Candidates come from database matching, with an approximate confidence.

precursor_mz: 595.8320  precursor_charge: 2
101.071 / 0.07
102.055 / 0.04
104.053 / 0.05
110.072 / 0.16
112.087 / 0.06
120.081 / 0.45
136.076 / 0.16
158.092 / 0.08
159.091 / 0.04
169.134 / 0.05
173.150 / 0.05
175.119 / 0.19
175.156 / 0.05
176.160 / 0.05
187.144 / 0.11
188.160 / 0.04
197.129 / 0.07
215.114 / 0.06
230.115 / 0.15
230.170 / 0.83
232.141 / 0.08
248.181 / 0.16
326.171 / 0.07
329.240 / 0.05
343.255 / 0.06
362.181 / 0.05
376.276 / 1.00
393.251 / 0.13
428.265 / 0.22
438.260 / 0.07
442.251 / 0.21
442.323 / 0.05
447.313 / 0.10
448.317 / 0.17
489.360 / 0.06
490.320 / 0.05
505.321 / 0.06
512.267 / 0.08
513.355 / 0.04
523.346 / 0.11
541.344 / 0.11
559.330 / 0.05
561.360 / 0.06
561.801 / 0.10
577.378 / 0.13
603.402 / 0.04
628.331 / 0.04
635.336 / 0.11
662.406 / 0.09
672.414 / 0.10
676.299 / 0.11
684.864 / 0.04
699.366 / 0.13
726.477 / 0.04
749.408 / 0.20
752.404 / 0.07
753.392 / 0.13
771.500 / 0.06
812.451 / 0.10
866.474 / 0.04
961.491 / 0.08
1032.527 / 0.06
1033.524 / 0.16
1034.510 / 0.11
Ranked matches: {"(tmt)-PDWAIFGR": "99%"}
Modified residues: a TMT 6/10/11-plex tag on the N-terminus
Formula: C54[13C]4H84N13[15N]O13
Mass error: +4.0 ppm
Share of listed intensity explained: 33%
Backbone bonds with an ion: 6 of 7
Observed mass: 1189.649 Da
Order not fixed by the main ion series: P1-D2
Assigned peaks:
m/z 230.170: tag ion
m/z 120.081: Imm-F
m/z 442.251: b2
m/z 749.408: y6
m/z 175.119: y1
m/z 699.366: b4
m/z 812.451: b5
m/z 232.141: y2
m/z 158.092: y1-NH3
m/z 112.087: Imm-R-NH3
m/z 215.114: y2-NH3
m/z 362.181: y3-NH3
m/z 628.331: b3
m/z 159.091: Imm-W

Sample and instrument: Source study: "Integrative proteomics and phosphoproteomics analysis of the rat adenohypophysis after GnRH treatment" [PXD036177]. Taxonomy: Rattus norvegicus. The protease here was trypsin. Instrument: Q Exactive HF (fragmentation by HCD).